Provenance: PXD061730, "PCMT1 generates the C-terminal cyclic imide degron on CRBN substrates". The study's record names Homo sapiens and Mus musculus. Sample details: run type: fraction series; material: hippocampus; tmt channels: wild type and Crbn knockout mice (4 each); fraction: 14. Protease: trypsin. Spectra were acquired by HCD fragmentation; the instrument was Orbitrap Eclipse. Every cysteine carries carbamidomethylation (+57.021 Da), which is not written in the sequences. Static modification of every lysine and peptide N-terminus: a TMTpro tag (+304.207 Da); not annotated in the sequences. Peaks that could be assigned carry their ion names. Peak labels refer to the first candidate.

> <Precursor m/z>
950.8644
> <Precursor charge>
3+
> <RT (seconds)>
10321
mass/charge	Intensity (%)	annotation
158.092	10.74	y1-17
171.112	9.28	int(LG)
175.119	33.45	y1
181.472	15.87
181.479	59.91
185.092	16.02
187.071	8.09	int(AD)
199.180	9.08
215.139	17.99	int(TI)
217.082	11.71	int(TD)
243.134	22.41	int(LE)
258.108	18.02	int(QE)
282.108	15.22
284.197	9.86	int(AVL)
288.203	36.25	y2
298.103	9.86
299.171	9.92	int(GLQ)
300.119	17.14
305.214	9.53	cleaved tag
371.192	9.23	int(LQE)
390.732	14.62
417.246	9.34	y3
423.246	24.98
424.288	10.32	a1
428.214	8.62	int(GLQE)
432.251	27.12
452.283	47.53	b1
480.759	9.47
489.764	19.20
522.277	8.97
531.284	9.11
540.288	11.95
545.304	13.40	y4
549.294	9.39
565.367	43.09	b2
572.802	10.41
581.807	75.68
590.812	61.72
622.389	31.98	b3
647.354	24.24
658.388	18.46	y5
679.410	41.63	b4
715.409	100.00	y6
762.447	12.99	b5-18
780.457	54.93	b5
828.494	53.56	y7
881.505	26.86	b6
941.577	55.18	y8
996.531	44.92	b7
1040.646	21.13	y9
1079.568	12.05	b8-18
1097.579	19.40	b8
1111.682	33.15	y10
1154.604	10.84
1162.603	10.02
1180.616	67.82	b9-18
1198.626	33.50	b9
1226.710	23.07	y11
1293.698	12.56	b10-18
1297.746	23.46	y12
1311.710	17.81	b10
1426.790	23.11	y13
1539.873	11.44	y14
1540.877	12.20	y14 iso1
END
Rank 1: FLGGTTDTTILEADAVLLGLQEIR (confidence 99%)
PTMs: only the fixed ones; Chemical formula: C121[13C]7H213N29[15N]2O41; Monoisotopic mass: 2849.5711 Da; Precursor error: +0.1 ppm; Backbone bonds with an ion: 23 of 23; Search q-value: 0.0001; Taxon: Mus musculus; Measured neutral mass: 2849.571 Da